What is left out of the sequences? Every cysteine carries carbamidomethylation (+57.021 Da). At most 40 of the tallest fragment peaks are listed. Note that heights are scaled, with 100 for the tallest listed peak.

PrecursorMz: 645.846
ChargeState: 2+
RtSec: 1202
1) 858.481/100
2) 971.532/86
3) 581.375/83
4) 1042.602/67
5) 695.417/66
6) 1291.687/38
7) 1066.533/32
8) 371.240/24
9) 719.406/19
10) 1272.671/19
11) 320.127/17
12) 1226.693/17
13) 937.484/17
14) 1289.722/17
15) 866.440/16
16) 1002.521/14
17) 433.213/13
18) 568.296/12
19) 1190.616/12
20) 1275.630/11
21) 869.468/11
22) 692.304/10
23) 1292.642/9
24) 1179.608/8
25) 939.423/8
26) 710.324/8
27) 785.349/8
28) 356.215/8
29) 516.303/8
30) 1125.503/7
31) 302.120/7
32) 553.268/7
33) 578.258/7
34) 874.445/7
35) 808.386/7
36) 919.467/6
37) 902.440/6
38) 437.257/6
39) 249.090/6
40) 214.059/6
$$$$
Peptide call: TM[Oxidation]ALYNPIPVR
Certainty: confident
PTMs: oxidation on M2; Formula: C58H95N15O16S; Theoretical neutral mass: 1289.6802 Da; Explained intensity: 49%; Cleavages seen: 6 of 10; Neutral mass: 1289.677 Da
Annotated peaks:
249.090 → b(2)
302.120 → b(3)-H2O
320.127 → b(3)
371.240 → y(3)
433.213 → b(4)
578.258 → b(5)-H2O
581.375 → y(5)
692.304 → b(6)-H2O
695.417 → y(6)
858.481 → y(7)
902.440 → b(8)-H2O
1042.602 → y(9)

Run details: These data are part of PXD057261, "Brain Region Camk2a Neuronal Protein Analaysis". Source organism: Mus musculus. Enzyme: trypsin. Recorded on timsTOF Pro.